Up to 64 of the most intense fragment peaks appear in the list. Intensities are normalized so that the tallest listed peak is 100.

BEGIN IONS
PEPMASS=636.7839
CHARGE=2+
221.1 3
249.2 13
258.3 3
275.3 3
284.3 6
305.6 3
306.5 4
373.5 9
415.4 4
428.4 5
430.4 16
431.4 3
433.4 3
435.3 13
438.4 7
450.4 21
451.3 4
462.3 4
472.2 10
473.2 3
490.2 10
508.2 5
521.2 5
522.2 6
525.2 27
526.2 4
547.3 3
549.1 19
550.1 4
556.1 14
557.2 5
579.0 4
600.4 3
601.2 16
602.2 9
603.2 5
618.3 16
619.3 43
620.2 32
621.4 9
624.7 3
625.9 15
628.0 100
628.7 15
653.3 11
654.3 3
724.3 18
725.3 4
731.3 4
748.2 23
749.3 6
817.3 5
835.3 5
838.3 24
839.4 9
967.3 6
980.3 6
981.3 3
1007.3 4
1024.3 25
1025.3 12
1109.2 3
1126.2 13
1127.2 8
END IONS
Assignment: (-17.03)-QHGENAQSYQK
Probability: 99%
Modifications: cyclisation to pyroglutamate on the N-terminus
Formula: C53H77N17O20
Precursor mass error: +0.1 ppm
Cleavages seen: 7 of 10
Observed mass: 1271.553 Da
Fragment annotation:
221.1: a2
249.2: b2
435.3: b4
508.2: y4-NH3
521.2: a5
525.2: y4
526.2: y4 isotope
549.1: b5
550.1: b5 isotope
628.0: parent-H2O 2+
628.7: parent-NH3 2+
653.3: y5
654.3: y5 isotope
724.3: y6
725.3: y6 isotope
731.3: b7-NH3
748.2: b7
749.3: b7 isotope
817.3: b8-H2O
835.3: b8
838.3: y7
839.4: y7 isotope
967.3: y8
980.3: b9-H2O
1007.3: y9-NH3
1024.3: y9
1025.3: y9 isotope

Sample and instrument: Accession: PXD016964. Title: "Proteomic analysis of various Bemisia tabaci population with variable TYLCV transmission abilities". The origin of the sample is Bemisia tabaci. Recorded for this sample: material: whole adult insects; medium: cotton seedlings. Proteolytic enzyme: trypsin. Acquisition instrument: LTQ Orbitrap Velos. Fragments were measured at unit resolution, so match them within 0.5 m/z.